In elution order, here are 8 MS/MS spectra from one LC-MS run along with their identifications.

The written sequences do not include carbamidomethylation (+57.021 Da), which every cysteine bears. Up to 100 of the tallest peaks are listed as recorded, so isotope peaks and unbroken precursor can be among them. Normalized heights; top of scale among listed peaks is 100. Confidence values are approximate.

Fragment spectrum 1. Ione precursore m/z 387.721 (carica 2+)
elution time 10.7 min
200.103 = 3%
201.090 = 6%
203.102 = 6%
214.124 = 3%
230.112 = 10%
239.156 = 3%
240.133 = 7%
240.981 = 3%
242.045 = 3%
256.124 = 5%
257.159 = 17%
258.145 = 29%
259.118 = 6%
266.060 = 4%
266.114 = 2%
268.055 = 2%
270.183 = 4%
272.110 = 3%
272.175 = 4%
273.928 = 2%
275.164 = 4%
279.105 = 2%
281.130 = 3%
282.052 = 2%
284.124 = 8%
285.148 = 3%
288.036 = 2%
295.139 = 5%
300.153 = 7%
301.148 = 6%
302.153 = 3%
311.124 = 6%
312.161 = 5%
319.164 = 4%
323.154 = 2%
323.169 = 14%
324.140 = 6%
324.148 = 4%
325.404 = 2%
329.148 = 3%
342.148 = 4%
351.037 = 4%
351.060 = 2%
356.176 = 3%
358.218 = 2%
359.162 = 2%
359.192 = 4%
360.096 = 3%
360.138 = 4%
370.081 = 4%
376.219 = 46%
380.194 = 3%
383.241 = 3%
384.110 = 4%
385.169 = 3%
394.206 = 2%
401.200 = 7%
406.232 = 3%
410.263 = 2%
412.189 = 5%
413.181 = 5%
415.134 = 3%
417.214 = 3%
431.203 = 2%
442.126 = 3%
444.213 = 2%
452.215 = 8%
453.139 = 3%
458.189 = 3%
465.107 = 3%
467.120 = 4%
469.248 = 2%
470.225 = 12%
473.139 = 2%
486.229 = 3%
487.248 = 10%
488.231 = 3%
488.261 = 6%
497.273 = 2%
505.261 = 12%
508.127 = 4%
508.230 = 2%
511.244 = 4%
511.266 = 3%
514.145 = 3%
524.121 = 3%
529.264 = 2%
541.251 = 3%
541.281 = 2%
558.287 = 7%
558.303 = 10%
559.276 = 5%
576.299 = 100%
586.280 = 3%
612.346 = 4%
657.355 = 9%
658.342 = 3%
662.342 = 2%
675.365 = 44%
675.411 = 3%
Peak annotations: y3 = 376.219, y4 = 505.261, y5 = 576.299, y6 = 675.365, b3 = 270.183, y2-H2O = 257.159, y2-NH3 = 258.145, y3-NH3 = 359.192, y4-H2O = 487.248, y4-NH3 = 488.231, y5-H2O = 558.287, y5-NH3 = 559.276, y6-H2O = 657.355, y6-NH3 = 658.342, internal-TQ = 230.112, internal-VAE = 300.153, internal-VAET = 401.200
Leading candidate: VVAETQK
Conf.: very high
Mods: none; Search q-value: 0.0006; Measured neutral mass: 773.427 Da

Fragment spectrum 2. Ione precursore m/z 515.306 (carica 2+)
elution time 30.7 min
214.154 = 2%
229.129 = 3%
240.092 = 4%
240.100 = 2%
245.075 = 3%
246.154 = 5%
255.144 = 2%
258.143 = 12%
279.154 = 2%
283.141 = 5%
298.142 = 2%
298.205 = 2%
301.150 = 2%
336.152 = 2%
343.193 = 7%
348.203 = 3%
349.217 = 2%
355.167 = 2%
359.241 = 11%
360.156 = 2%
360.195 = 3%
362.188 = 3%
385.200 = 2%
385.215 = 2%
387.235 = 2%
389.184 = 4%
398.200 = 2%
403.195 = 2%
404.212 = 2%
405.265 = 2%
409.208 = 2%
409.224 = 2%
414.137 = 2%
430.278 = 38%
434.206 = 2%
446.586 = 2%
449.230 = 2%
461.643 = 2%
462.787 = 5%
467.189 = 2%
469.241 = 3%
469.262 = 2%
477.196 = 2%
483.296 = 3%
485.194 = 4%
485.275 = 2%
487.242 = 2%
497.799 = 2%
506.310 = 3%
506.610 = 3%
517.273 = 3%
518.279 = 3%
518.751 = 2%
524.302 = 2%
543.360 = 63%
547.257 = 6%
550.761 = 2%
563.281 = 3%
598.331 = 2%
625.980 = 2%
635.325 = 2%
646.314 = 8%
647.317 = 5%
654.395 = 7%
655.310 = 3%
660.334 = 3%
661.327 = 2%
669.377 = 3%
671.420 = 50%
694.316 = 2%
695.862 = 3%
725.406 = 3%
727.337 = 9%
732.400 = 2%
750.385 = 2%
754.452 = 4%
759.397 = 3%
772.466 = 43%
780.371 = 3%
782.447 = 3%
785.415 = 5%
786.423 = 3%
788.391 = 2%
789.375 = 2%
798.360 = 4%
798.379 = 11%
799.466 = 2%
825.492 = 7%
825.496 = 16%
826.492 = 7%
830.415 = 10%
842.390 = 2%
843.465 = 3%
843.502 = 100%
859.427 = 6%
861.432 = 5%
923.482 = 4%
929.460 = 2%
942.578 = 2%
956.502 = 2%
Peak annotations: y2 = 246.154, y3 = 359.241, y4 = 430.278, y5 = 543.360, y6 = 671.420, y7 = 772.466, y8 = 843.502, y9 = 942.578, b3 = 258.143, b5 = 487.242, y2-NH3 = 229.129, y6-NH3 = 654.395, y7-H2O = 754.452, y8-H2O = 825.496, y9-H2O²⁺ = 462.787, b5-H2O = 469.241, parent-H2O²⁺ = 506.310, internal-ATQ-H2O = 283.141, internal-ATQ = 301.150, y8-H2O isotope = 826.492
Leading candidate: SVATQLALAR
Conf.: very high
Mods: none; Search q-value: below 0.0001; Measured neutral mass: 1028.597 Da

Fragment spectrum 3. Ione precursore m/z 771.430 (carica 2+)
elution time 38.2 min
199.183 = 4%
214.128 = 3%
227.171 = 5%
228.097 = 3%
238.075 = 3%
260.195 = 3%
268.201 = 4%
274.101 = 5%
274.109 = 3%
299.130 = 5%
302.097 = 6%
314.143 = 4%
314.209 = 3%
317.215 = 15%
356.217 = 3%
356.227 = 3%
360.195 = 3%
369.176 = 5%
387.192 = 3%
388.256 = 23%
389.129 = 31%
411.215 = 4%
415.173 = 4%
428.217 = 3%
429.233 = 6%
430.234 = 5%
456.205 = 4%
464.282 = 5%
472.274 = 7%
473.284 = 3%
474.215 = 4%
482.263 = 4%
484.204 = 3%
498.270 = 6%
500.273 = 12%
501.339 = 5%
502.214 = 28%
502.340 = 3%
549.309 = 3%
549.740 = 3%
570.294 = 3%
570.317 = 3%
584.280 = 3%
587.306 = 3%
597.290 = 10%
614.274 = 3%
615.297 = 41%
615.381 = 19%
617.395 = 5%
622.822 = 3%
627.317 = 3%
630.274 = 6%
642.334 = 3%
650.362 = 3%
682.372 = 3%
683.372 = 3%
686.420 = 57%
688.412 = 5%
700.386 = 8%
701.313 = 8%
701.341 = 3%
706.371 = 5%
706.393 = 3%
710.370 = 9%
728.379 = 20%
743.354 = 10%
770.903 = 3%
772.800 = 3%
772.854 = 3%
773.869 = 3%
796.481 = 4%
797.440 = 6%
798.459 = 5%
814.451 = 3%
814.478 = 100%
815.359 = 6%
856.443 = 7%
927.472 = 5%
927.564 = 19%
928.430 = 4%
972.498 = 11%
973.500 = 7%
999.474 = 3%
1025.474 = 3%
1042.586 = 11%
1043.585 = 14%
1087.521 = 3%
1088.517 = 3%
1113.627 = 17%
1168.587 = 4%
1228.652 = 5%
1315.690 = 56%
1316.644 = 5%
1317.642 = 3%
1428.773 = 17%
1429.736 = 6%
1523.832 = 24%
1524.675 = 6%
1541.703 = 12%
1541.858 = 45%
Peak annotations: y2 = 260.195, y3 = 317.215, y4 = 388.256, y5 = 501.339, y6 = 615.381, y7 = 686.420, y8 = 814.478, y9 = 927.564, y9²⁺ = 464.282, y10 = 1042.586, y11 = 1113.627, y12 = 1228.652, y13 = 1315.690, y14 = 1428.773, b2 = 227.171, b3 = 314.209, b4 = 429.233, b5 = 500.273, b6 = 615.297, b7 = 728.379, b8 = 856.443, b9 = 927.472, y8-NH3 = 797.440, y14-NH3²⁺ = 706.371, b5-H2O = 482.263, b6-H2O = 597.290, b7-H2O = 710.370, a2 = 199.183, a5 = 472.274, a6 = 587.306, a7 = 700.386, parent = 1541.858, internal-SDA = 274.101, internal-DAD = 302.097, internal-QAN = 314.143, internal-SDAD = 389.129, y5 isotope = 502.340, y10 isotope = 1043.585
Leading candidate: LLSDADIQANIAGIK
Conf.: very high
Mods: none; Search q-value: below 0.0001; Measured neutral mass: 1540.845 Da

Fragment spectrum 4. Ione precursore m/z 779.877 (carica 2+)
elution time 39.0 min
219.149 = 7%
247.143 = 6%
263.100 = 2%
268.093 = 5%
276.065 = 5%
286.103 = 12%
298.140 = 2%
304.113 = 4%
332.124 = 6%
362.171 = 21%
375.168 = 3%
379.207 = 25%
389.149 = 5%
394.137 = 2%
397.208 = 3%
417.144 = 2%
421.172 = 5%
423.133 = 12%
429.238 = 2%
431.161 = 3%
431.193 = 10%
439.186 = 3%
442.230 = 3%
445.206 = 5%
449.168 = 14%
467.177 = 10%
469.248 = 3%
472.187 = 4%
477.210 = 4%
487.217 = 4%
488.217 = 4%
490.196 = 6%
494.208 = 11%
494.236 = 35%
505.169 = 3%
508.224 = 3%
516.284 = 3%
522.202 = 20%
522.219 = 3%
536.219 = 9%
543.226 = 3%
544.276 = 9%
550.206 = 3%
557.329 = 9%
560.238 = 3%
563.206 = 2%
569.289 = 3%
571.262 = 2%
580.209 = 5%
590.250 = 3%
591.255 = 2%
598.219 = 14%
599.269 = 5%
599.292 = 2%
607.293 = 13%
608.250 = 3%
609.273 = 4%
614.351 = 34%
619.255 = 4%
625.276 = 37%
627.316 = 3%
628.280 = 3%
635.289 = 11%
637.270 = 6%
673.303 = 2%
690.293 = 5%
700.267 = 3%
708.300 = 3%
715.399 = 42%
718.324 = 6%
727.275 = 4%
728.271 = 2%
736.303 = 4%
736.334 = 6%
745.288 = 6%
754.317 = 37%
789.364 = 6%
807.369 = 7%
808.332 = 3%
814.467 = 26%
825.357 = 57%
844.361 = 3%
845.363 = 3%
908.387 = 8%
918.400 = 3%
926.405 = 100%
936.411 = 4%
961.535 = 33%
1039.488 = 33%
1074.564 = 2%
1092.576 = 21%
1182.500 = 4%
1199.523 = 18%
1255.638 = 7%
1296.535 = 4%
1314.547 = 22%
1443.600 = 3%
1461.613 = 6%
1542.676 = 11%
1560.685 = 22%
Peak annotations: y5 = 557.329, y6 = 614.351, y7 = 715.399, y8 = 814.467, y9 = 961.535, y10 = 1092.576, y11 = 1255.638, b3 = 304.113, b4 = 467.177, b5 = 598.219, b6 = 745.288, b7 = 844.361, y10-H2O = 1074.564, b3-H2O = 286.103, b4-H2O = 449.168, b5-H2O = 580.209, b6-H2O = 727.275, a4 = 439.186, b7 isotope = 845.363
Leading candidate: DTSYMFVTGPDVVK
Conf.: very high
Mods: none; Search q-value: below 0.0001; Measured neutral mass: 1557.739 Da

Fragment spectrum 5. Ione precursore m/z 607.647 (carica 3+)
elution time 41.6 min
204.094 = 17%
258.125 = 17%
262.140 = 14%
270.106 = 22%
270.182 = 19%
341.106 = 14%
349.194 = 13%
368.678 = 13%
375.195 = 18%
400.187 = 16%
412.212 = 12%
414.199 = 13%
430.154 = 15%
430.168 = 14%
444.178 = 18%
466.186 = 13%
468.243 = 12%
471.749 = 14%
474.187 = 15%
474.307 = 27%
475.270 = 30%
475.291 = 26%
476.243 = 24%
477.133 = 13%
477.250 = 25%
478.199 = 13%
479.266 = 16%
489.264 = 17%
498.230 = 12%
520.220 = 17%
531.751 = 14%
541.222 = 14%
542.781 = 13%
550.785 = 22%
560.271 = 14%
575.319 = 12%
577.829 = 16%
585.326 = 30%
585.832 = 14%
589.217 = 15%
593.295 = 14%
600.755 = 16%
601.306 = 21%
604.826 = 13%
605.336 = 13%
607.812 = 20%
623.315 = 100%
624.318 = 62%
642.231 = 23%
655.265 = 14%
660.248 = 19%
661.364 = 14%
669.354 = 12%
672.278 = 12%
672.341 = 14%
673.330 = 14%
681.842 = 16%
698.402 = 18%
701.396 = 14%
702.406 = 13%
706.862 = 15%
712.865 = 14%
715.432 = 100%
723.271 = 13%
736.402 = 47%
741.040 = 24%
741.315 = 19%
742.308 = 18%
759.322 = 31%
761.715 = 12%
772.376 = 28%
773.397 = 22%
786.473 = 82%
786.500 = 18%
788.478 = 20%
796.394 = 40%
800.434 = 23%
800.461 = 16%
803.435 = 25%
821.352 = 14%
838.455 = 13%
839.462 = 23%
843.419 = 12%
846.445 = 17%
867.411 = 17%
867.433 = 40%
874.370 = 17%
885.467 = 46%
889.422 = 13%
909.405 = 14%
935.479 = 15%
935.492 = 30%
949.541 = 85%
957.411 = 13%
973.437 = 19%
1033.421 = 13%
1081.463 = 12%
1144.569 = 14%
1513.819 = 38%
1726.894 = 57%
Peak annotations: y2 = 262.140, y6 = 715.432, y7 = 786.473, y8 = 949.541, y8²⁺ = 475.270, b8 = 759.322, y5-NH3 = 585.326, y6-NH3 = 698.402, b6-H2O = 541.222, b8-H2O = 741.315
Leading candidate: VTDADGAELYALQIVDK
Conf.: high
Mods: none; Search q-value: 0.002; Measured neutral mass: 1819.919 Da

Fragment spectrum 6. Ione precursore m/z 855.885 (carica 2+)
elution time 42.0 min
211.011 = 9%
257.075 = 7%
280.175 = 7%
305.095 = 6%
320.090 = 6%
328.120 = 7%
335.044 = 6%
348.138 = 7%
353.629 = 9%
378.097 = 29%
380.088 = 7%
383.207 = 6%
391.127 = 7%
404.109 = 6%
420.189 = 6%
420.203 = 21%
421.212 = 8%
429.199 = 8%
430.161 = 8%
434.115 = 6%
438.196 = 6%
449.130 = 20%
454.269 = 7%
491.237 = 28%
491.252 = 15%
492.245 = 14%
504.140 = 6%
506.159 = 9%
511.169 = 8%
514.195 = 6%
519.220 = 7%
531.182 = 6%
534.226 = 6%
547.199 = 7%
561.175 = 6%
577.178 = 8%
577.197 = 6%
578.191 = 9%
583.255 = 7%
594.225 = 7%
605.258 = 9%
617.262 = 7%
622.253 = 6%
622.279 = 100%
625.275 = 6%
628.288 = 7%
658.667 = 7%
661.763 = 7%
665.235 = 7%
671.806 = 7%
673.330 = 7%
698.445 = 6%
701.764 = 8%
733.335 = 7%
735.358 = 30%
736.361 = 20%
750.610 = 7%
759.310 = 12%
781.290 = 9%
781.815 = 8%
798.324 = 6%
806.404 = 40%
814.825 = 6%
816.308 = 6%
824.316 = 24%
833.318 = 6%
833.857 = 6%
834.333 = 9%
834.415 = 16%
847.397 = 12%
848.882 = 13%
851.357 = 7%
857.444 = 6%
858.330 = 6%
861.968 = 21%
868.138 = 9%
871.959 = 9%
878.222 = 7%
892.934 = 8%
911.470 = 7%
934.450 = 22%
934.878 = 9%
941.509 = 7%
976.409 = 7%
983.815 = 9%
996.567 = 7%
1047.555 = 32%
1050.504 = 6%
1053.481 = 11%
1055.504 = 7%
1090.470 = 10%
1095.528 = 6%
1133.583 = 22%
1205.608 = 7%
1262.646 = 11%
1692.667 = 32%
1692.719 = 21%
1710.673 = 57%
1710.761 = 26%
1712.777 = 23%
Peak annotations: y4 = 420.203, y5 = 491.237, y6 = 622.279, y7 = 735.358, y8 = 806.404, y9 = 934.450, y10 = 1047.555, y12 = 1205.608, y13 = 1262.646, b3 = 378.097, b4 = 449.130, b5 = 506.159, b6 = 577.197, b10 = 976.409, y6-NH3 = 605.258, b8-H2O = 759.310, parent = 1710.761, y5 isotope = 492.245, y7 isotope = 736.361
Leading candidate: M(+15.99)DDAGASLQAIMAGMGR
Conf.: very high
Mods: oxidation on M1; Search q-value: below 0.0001; Measured neutral mass: 1709.755 Da

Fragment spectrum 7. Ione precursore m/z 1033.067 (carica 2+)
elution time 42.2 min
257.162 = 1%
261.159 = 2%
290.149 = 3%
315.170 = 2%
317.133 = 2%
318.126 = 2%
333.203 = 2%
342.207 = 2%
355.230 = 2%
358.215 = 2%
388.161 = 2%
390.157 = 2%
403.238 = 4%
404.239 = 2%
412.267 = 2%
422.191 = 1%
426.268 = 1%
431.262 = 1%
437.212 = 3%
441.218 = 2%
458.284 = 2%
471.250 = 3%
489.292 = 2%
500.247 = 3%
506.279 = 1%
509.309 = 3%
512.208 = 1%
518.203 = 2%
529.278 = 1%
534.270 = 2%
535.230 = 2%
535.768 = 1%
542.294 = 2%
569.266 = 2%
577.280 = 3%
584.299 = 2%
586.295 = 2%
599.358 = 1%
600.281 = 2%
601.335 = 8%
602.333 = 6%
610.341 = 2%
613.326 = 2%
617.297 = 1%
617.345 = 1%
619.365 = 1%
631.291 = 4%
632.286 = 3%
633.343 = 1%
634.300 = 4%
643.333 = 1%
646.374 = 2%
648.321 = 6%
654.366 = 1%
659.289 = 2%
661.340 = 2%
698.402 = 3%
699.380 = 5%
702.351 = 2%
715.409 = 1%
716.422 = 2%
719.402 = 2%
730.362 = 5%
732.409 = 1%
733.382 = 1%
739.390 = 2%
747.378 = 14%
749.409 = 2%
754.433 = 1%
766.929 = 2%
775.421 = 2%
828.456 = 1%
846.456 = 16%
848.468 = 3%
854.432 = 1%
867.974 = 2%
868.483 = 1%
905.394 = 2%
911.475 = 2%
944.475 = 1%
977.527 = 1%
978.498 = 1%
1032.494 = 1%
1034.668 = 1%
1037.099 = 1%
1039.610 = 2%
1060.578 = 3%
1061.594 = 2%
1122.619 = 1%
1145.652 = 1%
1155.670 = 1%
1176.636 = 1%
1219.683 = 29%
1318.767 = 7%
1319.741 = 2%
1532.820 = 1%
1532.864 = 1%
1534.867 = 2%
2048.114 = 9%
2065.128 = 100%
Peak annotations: y5 = 601.335, y10 = 1122.619, y11 = 1219.683, y11²⁺ = 610.341, y12 = 1318.767, b2 = 261.159, b4 = 403.238, b5 = 534.270, b6 = 648.321, b7 = 747.378, b8 = 846.456, b11 = 1155.670, y2-NH3 = 257.162, y5-NH3 = 584.299, b6-NH3 = 631.291, b7-NH3 = 730.362, b8-H2O = 828.456, a5 = 506.279, parent = 2065.128, internal-FAA = 290.149, b4 isotope = 404.239, y5 isotope = 602.333
Leading candidate: IFAAMNVVPVLTAHPTEVR
Conf.: very high
Mods: none; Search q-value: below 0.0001; Measured neutral mass: 2064.119 Da

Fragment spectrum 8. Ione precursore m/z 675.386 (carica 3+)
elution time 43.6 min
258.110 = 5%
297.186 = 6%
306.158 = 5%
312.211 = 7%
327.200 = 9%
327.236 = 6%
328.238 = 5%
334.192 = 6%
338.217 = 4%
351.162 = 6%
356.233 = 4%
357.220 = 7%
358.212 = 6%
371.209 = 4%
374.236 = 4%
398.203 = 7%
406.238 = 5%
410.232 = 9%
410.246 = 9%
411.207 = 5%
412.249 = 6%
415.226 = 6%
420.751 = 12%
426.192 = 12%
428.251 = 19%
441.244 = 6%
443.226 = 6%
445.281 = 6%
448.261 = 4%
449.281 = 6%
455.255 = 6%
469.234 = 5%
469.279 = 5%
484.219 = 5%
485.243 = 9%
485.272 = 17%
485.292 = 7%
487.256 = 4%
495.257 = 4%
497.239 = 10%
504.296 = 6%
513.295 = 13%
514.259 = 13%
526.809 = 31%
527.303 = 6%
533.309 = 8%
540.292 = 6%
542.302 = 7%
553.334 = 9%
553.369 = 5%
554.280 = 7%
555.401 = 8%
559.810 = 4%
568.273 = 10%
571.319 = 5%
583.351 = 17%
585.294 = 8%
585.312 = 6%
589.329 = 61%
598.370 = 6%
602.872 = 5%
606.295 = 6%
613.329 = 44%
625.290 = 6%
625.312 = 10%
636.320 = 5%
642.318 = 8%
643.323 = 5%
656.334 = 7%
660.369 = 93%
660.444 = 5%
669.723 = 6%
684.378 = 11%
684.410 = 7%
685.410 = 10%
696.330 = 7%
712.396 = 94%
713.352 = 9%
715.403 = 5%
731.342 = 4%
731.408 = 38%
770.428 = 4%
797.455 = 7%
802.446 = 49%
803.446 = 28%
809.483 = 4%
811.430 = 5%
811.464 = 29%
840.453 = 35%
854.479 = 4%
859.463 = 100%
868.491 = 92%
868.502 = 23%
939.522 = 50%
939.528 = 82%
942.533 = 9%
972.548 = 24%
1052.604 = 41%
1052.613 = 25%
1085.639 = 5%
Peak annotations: y4 = 445.281, y6 = 589.329, y7 = 660.369, y8 = 731.408, y9 = 802.446, y10 = 859.463, y11 = 972.548, y12 = 1085.639, b4 = 485.272, b5 = 542.302, b6 = 613.329, b7 = 712.396, b8 = 811.464, b8²⁺ = 406.238, b9 = 868.491, b10 = 939.528, b11 = 1052.613, b11²⁺ = 526.809, b12²⁺ = 583.351, y4-NH3 = 428.251, y6-H2O = 571.319, a3 = 358.212, a7 = 684.410, parent-NH3³⁺ = 669.723, internal-QE = 258.110, internal-VGAV = 327.200, y9 isotope = 803.446
Leading candidate: KQEVGAVVGALLGAAAGSNLAK
Conf.: very high
Mods: none; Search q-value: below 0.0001; Measured neutral mass: 2023.136 Da

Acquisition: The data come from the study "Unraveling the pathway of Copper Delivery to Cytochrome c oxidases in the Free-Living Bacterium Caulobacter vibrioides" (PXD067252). The sample is from Caulobacter vibrioides NA1000. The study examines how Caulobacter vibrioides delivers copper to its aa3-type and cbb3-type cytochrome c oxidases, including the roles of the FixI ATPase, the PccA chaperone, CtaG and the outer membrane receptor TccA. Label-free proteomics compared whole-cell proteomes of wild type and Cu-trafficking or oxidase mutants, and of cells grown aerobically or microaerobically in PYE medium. Cleavage enzyme: trypsin. Recorded on timsTOF Pro.